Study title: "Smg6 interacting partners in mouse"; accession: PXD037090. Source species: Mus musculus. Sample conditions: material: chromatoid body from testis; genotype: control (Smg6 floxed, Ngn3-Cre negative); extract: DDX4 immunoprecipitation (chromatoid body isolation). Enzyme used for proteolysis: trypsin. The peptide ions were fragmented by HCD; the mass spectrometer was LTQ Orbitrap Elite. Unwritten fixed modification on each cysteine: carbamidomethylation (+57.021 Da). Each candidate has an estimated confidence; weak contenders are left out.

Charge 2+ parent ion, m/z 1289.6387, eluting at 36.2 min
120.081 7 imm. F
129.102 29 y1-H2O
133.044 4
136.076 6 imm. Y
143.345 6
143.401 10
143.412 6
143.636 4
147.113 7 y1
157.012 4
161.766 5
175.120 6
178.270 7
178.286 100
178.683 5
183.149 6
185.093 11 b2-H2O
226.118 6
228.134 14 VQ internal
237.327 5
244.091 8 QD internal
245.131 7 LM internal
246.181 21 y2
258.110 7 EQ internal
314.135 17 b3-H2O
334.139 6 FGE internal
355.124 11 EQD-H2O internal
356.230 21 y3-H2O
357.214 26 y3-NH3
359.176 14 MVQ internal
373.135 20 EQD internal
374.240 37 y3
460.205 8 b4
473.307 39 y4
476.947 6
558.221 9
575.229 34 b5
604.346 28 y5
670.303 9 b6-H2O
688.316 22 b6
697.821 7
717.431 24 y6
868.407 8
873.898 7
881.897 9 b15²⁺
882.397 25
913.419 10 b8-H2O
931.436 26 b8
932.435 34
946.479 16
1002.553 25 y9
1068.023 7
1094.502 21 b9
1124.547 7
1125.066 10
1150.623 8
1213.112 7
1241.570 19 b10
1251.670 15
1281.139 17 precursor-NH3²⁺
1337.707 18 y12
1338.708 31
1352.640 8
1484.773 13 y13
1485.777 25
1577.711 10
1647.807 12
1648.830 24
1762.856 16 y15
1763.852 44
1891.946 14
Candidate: TTEQDLKDYFSTFGEVLMVQVK 0.99
PTMs: none; Formula: C116H180N26O38S; Calculated monoisotopic mass: 2577.2673 Da; Protein: TAR DNA-binding protein 43 (Tardbp, Q921F2); Protein positions: 115-136; Taxon: Mus musculus; Stretches of unproven order: T1-Q4, S11-F13, G14-E15